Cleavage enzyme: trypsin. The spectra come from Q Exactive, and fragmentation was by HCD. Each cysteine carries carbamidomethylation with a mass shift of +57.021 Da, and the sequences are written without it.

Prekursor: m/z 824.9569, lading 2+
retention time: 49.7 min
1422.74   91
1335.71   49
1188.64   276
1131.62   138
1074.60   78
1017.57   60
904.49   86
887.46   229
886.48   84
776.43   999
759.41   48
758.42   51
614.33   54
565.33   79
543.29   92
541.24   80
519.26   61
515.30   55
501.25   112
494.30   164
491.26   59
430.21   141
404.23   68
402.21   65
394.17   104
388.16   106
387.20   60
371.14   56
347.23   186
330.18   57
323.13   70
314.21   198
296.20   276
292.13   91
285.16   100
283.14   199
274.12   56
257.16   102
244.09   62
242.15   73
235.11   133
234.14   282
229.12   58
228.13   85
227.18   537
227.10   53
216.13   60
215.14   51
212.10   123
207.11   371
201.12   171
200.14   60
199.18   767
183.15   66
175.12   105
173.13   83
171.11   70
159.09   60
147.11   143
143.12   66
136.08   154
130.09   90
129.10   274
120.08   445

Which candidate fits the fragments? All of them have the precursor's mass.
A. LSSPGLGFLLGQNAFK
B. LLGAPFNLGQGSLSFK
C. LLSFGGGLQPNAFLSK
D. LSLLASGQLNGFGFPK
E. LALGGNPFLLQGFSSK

C: LLSFGGGLQPNAFLSK. b and y ions with a match: 3 for A, 4 for B, 15 for C, 4 for D and 2 for E.

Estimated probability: 99%
Fragment ions: 120.08 (imm. F); 129.10 (y1-H2O); 130.09 (y1-NH3); 143.12 (internal GL-CO); 147.11 (y1); 171.11 (internal GL); 173.13 (internal LS-CO); 199.18 (a2); 201.12 (internal LS); 207.11 (internal SF-CO); 212.10 (internal PN); 216.13 (y2-H2O); 227.18 (b2); 228.13 (internal GGL); 234.14 (y2); 235.11 (internal SF); 242.15 (internal LQ); 274.12 (internal SFG-H2O); 283.14 (internal PNA); 285.16 (internal GGGL); 292.13 (internal SFG); 296.20 (b3-H2O); 314.21 (b3); 347.23 (y3); 430.21 (internal PNAF); 494.30 (y4); 543.29 (internal PNAFL); 565.33 (y5); 614.33 (b7-H2O); 758.42 (y7-H2O); 759.41 (y7-NH3); 776.43 (y7); 886.48 (y8-H2O); 887.46 (y8-NH3); 904.49 (y8); 1017.57 (y9); 1074.60 (y10); 1131.62 (y11); 1188.64 (y12); 1335.71 (y13); 1422.74 (y14)